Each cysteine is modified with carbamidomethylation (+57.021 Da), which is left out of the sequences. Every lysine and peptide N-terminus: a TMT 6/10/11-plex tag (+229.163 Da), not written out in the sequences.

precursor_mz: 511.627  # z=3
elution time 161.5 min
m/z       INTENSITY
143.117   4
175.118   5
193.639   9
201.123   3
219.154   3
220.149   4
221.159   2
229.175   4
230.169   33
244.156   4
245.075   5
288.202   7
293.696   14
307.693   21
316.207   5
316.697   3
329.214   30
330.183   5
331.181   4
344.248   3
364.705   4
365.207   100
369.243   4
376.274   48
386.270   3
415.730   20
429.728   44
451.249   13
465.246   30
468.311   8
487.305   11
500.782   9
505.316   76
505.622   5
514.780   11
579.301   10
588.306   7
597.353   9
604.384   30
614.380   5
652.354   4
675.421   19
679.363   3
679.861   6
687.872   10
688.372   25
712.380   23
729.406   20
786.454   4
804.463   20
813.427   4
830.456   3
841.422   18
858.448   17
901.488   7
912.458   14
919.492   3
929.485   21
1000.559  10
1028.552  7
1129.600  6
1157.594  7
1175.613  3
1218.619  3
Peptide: RVEDEAVEK, 0.99
Mods: only the fixed ones
Molecular formula: C60[13C]8H115N15[15N]2O22
Backbone bonds with an ion: 7 of 8
Neutral mass: 1531.859 Da
Residues the ladder does not order: V2-E3
Peak annotations:
193.639 b1++
230.169 whole tag
244.156 y2-H2O++
245.075 int ED
307.693 b3++
365.207 b4++
376.274 y1
386.270 b1
429.728 b5++
465.246 b6++
468.311 b2-NH3
487.305 y2-H2O
505.316 y2
505.622 p-H2O+++
514.780 b7++
579.301 b8++
597.353 b3-NH3
604.384 y3
614.380 b3
675.421 y4
712.380 b4-NH3
729.406 b4
786.454 y5-H2O
804.463 y5
830.456 a5
841.422 b5-NH3
858.448 b5
901.488 a6
912.458 b6-NH3
919.492 y6
929.485 b6
1000.559 a7
1028.552 b7
1129.600 a8
1157.594 b8

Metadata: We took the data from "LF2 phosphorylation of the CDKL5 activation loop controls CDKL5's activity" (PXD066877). Species of origin: Chlamydomonas reinhardtii. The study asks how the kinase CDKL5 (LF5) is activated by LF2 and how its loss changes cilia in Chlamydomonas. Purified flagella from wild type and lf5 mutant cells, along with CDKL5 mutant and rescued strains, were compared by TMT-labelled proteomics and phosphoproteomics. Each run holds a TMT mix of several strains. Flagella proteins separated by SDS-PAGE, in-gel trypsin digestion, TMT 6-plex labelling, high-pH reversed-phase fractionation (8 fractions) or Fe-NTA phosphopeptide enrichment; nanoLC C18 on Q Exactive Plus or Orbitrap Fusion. The enzyme used for digestion was trypsin. Fragmentation: HCD.